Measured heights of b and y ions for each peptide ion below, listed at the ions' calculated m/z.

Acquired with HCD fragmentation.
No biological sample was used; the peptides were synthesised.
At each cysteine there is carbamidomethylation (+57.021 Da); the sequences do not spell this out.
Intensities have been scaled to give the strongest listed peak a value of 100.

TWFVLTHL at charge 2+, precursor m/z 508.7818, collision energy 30
269.161 51 "y_2"
288.134 82 "b_2"
370.208 31 "y_3"
435.203 10 "b_3"
458.258 3 "y_7^2+"
483.293 25 "y_4"
582.361 29 "y_5"
729.429 100 "y_6"
915.509 3 "y_7"

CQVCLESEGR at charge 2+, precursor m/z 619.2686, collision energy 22
232.140 12 "y_2"
289.096 82 "b_2"
361.183 7 "y_3"
388.165 54 "b_3"
425.690 3 "y_7^2+"
448.215 29 "y_4"
475.224 5 "y_8^2+"
539.253 4 "y_9^2+"
548.196 11 "b_4"
577.258 33 "y_5"
661.280 9 "b_5"
690.342 28 "y_6"
790.322 11 "b_6"
850.372 100 "y_7"
877.354 3 "b_7"
949.441 100 "y_8"
1006.397 4 "b_8"
1077.499 2 "y_9"

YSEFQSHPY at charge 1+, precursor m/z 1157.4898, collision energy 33
251.103 16 "b_2"
279.134 66 "y_2"
380.145 26 "b_3"
416.193 41 "y_3"
503.225 24 "y_4"
527.214 20 "b_4"
631.283 9 "y_5"
655.272 18 "b_5"
742.304 23 "b_6"
778.352 16 "y_6"
879.363 100 "b_7"
907.394 4 "y_7"
994.427 9 "y_8"

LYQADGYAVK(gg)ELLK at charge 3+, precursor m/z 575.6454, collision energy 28
147.113 35 "y_1"
260.197 24 "y_2"
277.155 53 "b_2"
372.734 8 "y_5^2+"
373.281 14 "y_3"
405.213 17 "b_3"
422.269 24 "y_6^2+"
457.787 17 "y_7^2+"
476.250 5 "b_4"
502.324 29 "y_4"
539.319 7 "y_8^2+"
567.830 13 "y_9^2+"
591.277 6 "b_5"
625.343 13 "y_10^2+"
648.299 14 "b_6"
660.862 44 "y_11^2+"
676.828 3 "b_11^2+"
724.891 76 "y_12^2+"
744.461 100 "y_5"
806.422 59 "y_13^2+"
811.362 14 "b_7"
843.530 62 "y_6"
882.399 13 "b_8"
914.567 67 "y_7"
981.468 4 "b_9"
1077.630 10 "y_8"
1134.652 14 "y_9"
1249.679 18 "y_10"
1320.716 18 "y_11"

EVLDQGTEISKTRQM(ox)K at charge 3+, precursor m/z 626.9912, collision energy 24
229.118 33 "b_2"
342.202 4 "b_3"
457.229 2 "b_4"
568.808 2 "y_9^2+"
619.332 4 "y_10^2+"
647.843 52 "y_11^2+"
711.872 35 "y_12^2+"
769.386 72 "y_13^2+"
825.928 100 "y_14^2+"

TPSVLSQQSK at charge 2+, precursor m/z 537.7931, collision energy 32
147.113 7 "y_1"
199.108 24 "b_2"
234.145 8 "y_2"
286.140 28 "b_3"
345.693 3 "y_6^2+"
362.203 5 "y_3"
385.208 14 "b_4"
438.743 1 "y_8^2+"
487.269 70 "y_9^2+"
490.262 6 "y_4"
498.292 5 "b_5"
577.294 43 "y_5"
690.378 100 "y_6"
713.383 2 "b_7"
789.446 21 "y_7"
841.441 2 "b_8"
876.479 47 "y_8"
928.473 2 "b_9"
973.531 4 "y_9"

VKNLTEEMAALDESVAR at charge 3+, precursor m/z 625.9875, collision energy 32
175.119 10 "y_1"
228.171 3 "b_2"
246.156 8 "y_2"
342.214 1 "b_3"
345.224 7 "y_3"
395.209 4 "y_7^2+"
407.719 3 "b_7^2+"
432.257 28 "y_4"
455.298 3 "b_4"
473.239 2 "b_8^2+"
508.758 3 "b_9^2+"
544.276 4 "b_10^2+"
556.345 2 "b_5"
561.299 43 "y_5"
676.326 100 "y_6"
685.388 4 "b_6"
789.410 47 "y_7"
814.430 15 "b_7"
860.447 35 "y_8"
931.484 17 "y_9"
945.471 9 "b_8"
1016.508 9 "b_9"
1062.525 3 "y_10"
1087.545 13 "b_10"

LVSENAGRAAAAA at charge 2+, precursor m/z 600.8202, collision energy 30
161.092 24 "y_2"
213.160 49 "b_2"
232.129 4 "y_3"
300.192 8 "b_3"
414.222 2 "b_8^2+"
449.741 11 "b_9^2+"
485.259 12 "b_10^2+"
520.778 8 "b_11^2+"
530.305 2 "y_6"
543.277 3 "b_5"
544.278 1 "y_12^2+"
556.296 2 "b_12^2+"
587.326 23 "y_7"
614.314 2 "b_6"
658.363 17 "y_8"
772.406 32 "y_9"
827.437 3 "b_8"
898.474 4 "b_9"
901.449 14 "y_10"
969.511 10 "b_10"
988.481 100 "y_11"
1040.548 15 "b_11"
1087.549 5 "y_12"

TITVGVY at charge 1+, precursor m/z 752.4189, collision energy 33
182.081 33 "y_1"
215.139 90 "b_2"
281.150 22 "y_2"
316.187 100 "b_3"
338.171 14 "y_3"
415.255 7 "b_4"
437.239 9 "y_4"
472.277 31 "b_5"
538.287 5 "y_5"
571.345 7 "b_6"

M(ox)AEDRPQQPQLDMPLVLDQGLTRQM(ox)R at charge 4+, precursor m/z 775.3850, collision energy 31
175.119 15 "y_1"
219.080 31 "b_2"
348.122 15 "b_3"
354.185 8 "y_5^2+"
422.685 8 "b_7^2+"
486.714 46 "b_8^2+"
503.267 54 "y_8^2+"
514.952 12 "y_13^3+"
535.240 8 "b_9^2+"
560.780 4 "y_9^2+"
599.269 15 "b_10^2+"
617.322 15 "y_10^2+"
619.250 12 "b_5"
655.812 8 "b_11^2+"
666.856 15 "y_11^2+"
677.356 8 "y_17^3+"
709.706 19 "y_18^3+"
723.398 15 "y_12^2+"
771.925 100 "y_13^2+"
837.445 42 "y_14^2+"
844.362 31 "b_7"
879.464 8 "y_22^3+"
894.958 62 "y_15^2+"
917.806 15 "y_23^3+"
951.500 54 "y_16^2+"
960.820 27 "y_24^3+"
972.420 96 "b_8"
984.499 19 "y_25^3+"
1005.526 12 "y_8"
1015.530 19 "y_17^2+"
1064.056 46 "y_18^2+"
1197.532 8 "b_10"
1240.641 15 "y_21^2+"